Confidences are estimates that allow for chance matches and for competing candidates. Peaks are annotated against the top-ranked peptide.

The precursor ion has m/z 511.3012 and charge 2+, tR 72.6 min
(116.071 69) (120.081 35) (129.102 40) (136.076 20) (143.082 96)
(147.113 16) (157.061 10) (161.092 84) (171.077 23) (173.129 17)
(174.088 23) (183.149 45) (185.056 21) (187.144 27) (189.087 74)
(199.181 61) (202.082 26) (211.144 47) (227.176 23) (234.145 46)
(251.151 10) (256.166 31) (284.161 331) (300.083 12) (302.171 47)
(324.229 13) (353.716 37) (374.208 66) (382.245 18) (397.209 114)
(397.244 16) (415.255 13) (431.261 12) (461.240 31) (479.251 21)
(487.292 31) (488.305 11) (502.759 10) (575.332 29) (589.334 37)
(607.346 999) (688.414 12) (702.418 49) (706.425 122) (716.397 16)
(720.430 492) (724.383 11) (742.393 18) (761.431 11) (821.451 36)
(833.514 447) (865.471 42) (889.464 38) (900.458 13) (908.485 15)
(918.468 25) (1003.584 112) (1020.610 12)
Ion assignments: 129.102 [y(1)-H2O]; 136.076 [imm. Y]; 147.113 [y(1)]; 161.092 [a(2)]; 171.077 [b(2)-H2O]; 183.149 [int. LP-CO]; 189.087 [b(2)]; 199.181 [int. IL-CO]; 211.144 [int. LP]; 227.176 [int. IL]; 234.145 [y(2)]; 284.161 [b(3)-H2O]; 302.171 [b(3)]; 324.229 [int. ILP]; 374.208 [int. PLY]; 397.209 [y(3)]; 397.244 [b(4)-H2O]; 415.255 [b(4)]; 461.240 [int. PLYS]; 487.292 [int. LPLY]; 589.334 [y(5)-H2O]; 607.346 [y(5)]; 702.418 [y(6)-H2O]; 720.430 [y(6)]; 833.514 [y(7)]
ID: STILPLYSK
Est. probability: 99%
Could also be: none found
Chemical formula: C48H80N10O14; Calculated monoisotopic mass: 1020.5855 Da; Mass error: +2.2 ppm; Share of listed intensity explained: 76%; Bonds covered: 6 of 8; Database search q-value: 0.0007; From protein: Sphingosine 1-phosphate receptor 3 (S1PR3, Q99500); Location: 186-194; Taxon: Homo sapiens; Precursor neutral mass: 1020.588 Da; Order not shown by the fragments: S1-T2, P5-L6
Probable co-eluting peptide: NSDPNLHLL [z=2] - 202.082 [b(2)]; 382.245 [y(3)]; 706.425 [y(6)]; 821.451 [y(7)]; 908.485 [y(8)]

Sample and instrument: Sample source (organism): Homo sapiens. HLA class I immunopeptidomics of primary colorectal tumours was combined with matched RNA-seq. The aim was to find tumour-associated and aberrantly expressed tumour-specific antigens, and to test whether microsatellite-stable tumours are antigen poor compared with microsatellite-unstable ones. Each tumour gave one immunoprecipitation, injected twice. Sample conditions: material: primary tumor tissue (colon); clinical group: gastrointestinal stromal tumor; extract: HLA class I peptides (W6/32 immunoprecipitation). These are peptides measured without any protease digest. The instrument in this experiment was Orbitrap Ascend.